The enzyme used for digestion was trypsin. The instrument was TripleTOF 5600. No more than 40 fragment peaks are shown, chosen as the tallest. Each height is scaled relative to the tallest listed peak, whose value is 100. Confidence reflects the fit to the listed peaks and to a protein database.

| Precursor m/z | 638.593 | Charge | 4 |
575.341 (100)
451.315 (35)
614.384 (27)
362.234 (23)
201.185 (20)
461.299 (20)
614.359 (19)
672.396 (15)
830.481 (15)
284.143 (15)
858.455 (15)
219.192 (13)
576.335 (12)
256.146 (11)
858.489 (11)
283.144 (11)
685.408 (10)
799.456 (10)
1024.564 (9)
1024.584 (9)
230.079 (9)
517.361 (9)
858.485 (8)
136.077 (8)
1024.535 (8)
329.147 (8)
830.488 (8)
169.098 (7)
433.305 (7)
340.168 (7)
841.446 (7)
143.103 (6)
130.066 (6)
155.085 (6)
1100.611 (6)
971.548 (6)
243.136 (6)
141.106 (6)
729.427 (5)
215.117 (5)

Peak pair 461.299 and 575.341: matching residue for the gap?
It works out to 114.042, which fits asparagine (N) (residue mass 114.043).

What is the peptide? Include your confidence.
1. [iTRAQ8plex]-GVNPWIEVDGGVGPANAYK[iTRAQ8plex] | 99%

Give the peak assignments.
immonium Y: 136.077
b1: 362.234
a2: 433.305
y1: 451.315
b2: 461.299
b3: 575.341
y2: 614.384
b4: 672.396
y3: 685.408
y4: 799.456
a5: 830.481
b5-NH3: 841.446
b5: 858.485
b6: 971.548
y7: 1024.564
b7: 1100.611

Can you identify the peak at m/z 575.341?
The m/z 575.341 peak is b3, meaning the first 3 residues (GVN), charge 1+.

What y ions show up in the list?
y1, y2, y3, y4 and y7.

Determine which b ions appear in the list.
b1, b2, b3, b4, b5, b6 and b7.

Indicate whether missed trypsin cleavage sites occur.
Zero missed sites.